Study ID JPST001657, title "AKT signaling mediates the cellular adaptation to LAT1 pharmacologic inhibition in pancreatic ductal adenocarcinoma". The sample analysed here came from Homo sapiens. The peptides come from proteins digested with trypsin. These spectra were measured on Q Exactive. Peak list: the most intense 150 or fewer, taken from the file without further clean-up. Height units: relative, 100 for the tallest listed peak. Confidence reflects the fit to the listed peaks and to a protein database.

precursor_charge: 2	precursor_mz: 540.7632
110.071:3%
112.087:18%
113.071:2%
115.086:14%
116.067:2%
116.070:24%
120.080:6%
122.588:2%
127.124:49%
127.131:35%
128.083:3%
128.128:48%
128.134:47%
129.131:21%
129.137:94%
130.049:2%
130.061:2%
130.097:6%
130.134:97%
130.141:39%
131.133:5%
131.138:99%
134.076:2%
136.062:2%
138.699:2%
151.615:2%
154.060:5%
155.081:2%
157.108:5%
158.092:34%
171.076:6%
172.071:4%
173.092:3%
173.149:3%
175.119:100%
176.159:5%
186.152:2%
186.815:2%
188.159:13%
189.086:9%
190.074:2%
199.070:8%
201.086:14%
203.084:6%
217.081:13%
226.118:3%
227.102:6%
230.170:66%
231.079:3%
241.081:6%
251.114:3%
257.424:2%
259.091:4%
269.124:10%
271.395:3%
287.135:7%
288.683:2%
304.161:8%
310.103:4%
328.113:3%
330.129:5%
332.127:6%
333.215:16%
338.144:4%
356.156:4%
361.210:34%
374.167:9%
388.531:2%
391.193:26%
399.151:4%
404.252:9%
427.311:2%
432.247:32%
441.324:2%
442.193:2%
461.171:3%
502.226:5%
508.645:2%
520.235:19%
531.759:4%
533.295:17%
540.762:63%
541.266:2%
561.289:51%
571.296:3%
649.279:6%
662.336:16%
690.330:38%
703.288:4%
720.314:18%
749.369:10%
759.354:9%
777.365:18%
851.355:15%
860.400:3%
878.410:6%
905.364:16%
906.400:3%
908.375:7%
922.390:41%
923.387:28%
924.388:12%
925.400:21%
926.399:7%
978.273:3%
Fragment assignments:
mz,ion
175.119,y1 +R
304.161,y2 +E
391.193,y3 +S
520.235,y4 +E
649.279,y5 +E
720.314,y6 +A
361.210,b1 +[TMT6plex]-M
432.247,b2 +A
561.289,b3 +E
690.330,b4 +E
777.365,b5 +S
906.400,b6 +E
157.108,y1-H2O
158.092,y1-NH3
287.135,y2-NH3
374.167,y3-NH3
502.226,y4-H2O
703.288,y6-NH3
759.354,b5-H2O
333.215,a1
404.252,a2
533.295,a3
662.336,a4
749.369,a5
878.410,a6
531.759,p-H2O^2+
540.762,p^2+
173.092,int AE-CO
189.086,int ES-CO
199.070,int ES-H2O
201.086,int AE
217.081,int ES
241.081,int EE-H2O
259.091,int EE
330.129,int AEE
112.087,imm. R-NH3
230.170,cleaved tag
127.124,reporter ion
127.131,reporter ion
128.128,reporter ion
128.134,reporter ion
129.131,reporter ion
129.137,reporter ion
130.134,reporter ion
130.141,reporter ion
131.133,reporter ion
131.138,reporter ion
541.266,p^2+ iso1
Matches:
1. [TMT6plex]-MAEESER (confidence 99%)
PTMs: a TMT 6/10/11-plex tag on the N-terminus
Formula: C40[13C]4H74N11[15N]O17S
Theoretical neutral mass: 1079.5120 Da
Error: -0.2 ppm
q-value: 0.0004
Protein: Merlin (NF2, P35240)
Protein positions: 440-446
Measured neutral mass: 1079.512 Da